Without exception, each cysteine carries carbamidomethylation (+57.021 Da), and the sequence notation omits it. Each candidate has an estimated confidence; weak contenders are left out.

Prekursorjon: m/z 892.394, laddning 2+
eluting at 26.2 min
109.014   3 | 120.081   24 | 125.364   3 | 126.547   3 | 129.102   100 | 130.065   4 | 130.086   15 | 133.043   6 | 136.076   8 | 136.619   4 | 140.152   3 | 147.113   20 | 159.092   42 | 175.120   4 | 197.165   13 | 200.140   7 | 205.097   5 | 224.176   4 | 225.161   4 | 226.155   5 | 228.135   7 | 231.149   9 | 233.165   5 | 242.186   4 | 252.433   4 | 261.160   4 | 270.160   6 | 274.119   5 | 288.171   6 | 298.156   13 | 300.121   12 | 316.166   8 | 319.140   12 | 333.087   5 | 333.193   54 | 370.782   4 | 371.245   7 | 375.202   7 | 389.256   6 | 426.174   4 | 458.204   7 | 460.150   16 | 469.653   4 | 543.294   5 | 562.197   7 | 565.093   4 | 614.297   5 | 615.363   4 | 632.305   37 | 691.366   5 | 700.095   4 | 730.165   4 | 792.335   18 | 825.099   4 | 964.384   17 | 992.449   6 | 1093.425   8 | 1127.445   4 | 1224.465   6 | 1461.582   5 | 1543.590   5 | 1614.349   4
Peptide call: KLFGNMEGDCPSDWK
Assignment confidence: confident
Modifications: only the fixed ones; Monoisotopic mass: 1782.7705 Da; Matched intensity: 72%; Species: Homo sapiens; Observed mass: 1782.773 Da
Explained peaks: y1 at 147.113, y2 at 333.193, y5 at 632.305, y6 at 792.335, y8 at 964.384, y9 at 1093.425, y10 at 1224.465, b2 at 242.186, b3 at 389.256, b6 at 691.366, b9 at 992.449, y1-H2O at 129.102, y1-NH3 at 130.086, y2-NH3 at 316.166, y5-H2O at 614.297, b2-H2O at 224.176, b2-NH3 at 225.161, b3-H2O at 371.245, b5-NH3 at 543.294, int. FG at 205.097, int. LF-CO at 233.165, int. LF at 261.160, int. PSD at 300.121, int. FGN at 319.140, int. GDC at 333.087, int. DCPS at 460.150, immonium F at 120.081, immonium C(cam) at 133.043, immonium W at 159.092

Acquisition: The sample under study is from Homo sapiens. Fragment ions were generated by HCD.